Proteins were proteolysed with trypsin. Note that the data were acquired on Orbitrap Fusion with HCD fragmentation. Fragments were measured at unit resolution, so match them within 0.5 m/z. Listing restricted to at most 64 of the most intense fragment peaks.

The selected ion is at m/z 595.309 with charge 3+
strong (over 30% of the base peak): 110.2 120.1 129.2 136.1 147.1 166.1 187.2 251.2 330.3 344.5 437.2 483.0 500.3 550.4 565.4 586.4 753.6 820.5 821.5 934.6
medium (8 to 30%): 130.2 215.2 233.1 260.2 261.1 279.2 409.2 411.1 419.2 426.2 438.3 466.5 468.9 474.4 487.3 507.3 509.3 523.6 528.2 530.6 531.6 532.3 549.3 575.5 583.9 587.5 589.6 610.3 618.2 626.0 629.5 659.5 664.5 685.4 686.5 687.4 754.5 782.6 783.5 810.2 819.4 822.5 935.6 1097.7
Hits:
1. [+27.9949]-HITGLHYNPITNTFK	0.90
Modified residues: formylation on the N-terminus
Elemental formula: C82H122N22O23
Calculated mass: 1782.9053 Da
Intensity explained: 58%
Cleavages seen: 10 of 14
Observed mass: 1782.905 Da
Order not shown by the fragments: T3-G4, P9-I10, N12-F14
Peak labels: 110.2 -> imm H | 120.1 -> imm F | 129.2 -> y(1)-H2O | 136.1 -> imm Y | 147.1 -> y(1) | 166.1 -> b(1) | 251.2 -> a(2) | 279.2 -> b(2) | 344.5 -> b(6)++ | 411.1 -> y(7)++ | 419.2 -> b(4)-H2O | 426.2 -> b(7)++ or b(11)+++ | 437.2 -> b(4) | 483.0 -> b(8)++ | 509.3 -> y(4) | 532.3 -> b(5)-H2O | 549.3 -> y(9)++ | 550.4 -> b(5) | 589.6 -> prec-H2O+++ | 610.3 -> y(5) | 618.2 -> y(10)++ | 629.5 -> b(11)-H2O++ | 686.5 -> b(12)-H2O++ | 753.6 -> y(13)++ | 810.2 -> y(14)++ | 819.4 -> b(14)++ | 820.5 -> y(7) | 821.5 -> y(7) isotope | 934.6 -> y(8) | 935.6 -> y(8) isotope | 1097.7 -> y(9)